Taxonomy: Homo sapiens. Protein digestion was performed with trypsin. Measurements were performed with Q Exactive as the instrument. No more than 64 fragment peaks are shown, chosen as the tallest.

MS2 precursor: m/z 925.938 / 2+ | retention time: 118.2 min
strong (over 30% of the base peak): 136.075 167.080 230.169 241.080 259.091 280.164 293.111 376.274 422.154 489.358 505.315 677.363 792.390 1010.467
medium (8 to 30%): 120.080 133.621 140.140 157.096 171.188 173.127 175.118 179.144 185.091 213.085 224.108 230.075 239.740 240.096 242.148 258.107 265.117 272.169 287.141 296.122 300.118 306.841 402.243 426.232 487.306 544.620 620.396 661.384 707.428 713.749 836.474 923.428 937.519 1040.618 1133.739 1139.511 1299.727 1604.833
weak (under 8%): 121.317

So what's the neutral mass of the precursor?
1849.861 Da; that is (m/z − 1.00728) times 2.

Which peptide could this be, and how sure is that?
#1 (+42.01)-MLPSLQESMDGDEK(+229.16), probability 99%

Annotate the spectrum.
376.274: y1 | 505.315: y2 | 677.363: y4 | 792.390: y5 | 923.428: y6 | 1010.467: y7 | 1139.511: y8 | 287.141: b2 | 487.306: y2-H2O | 426.232: internal PSLQ | 230.169: tag ion

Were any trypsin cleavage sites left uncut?
Count: 0.